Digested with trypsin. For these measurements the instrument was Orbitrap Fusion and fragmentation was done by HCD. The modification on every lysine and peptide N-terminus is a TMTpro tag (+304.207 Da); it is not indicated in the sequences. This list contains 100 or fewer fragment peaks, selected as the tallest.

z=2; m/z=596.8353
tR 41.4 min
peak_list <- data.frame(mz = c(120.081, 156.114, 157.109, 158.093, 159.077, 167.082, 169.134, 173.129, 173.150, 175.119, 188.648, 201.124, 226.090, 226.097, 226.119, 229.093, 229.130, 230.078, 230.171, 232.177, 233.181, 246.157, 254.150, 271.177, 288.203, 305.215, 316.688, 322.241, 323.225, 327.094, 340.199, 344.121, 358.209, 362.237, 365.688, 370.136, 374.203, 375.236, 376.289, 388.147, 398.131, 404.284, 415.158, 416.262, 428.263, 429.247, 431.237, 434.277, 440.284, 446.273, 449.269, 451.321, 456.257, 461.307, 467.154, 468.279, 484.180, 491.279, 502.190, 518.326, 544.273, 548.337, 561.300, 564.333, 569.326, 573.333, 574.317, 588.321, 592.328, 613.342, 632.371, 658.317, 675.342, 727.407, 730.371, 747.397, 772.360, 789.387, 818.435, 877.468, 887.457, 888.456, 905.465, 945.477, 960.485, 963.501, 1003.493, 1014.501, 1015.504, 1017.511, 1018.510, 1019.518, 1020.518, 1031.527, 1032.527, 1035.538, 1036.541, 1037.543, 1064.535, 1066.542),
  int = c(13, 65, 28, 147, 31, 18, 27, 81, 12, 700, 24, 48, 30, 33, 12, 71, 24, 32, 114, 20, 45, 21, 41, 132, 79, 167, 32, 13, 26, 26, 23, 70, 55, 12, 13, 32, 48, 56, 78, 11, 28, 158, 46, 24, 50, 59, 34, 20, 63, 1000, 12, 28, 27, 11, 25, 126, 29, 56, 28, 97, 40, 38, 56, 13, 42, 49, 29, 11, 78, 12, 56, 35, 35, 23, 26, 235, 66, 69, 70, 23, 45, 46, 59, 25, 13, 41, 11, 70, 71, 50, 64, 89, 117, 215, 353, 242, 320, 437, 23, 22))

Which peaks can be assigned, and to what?
175.12: y1 +R; 288.20: y2 +L; 375.24: y3 +S; 446.27: y4 +A; 561.30: y5 +D; 675.34: y6 +N; 789.39: y7 +N; 404.28: b1 +V; 518.33: b2 +N; 632.37: b3 +N; 747.40: b4 +D; 818.44: b5 +A; 905.47: b6 +S; 157.11: y1-H2O; 158.09: y1-NH3; 271.18: y2-NH3; 358.21: y3-NH3; 428.26: y4-H2O; 429.25: y4-NH3; 544.27: y5-NH3; 658.32: y6-NH3; 772.36: y7-NH3; 730.37: b4-NH3; 887.46: b6-H2O; 376.29: a1; 877.47: a6; 588.32: precursor-NH3²⁺; 159.08: AS internal; 173.13: SL-CO internal; 201.12: SL internal; 229.09: NN internal; 230.08: ND internal; 344.12: NND internal; 388.15: NDAS internal; 415.16: NNDA internal; 305.22: intact tag; 888.46: b6-H2O+i

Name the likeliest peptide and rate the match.
VNNDASLR
Match confidence: near certain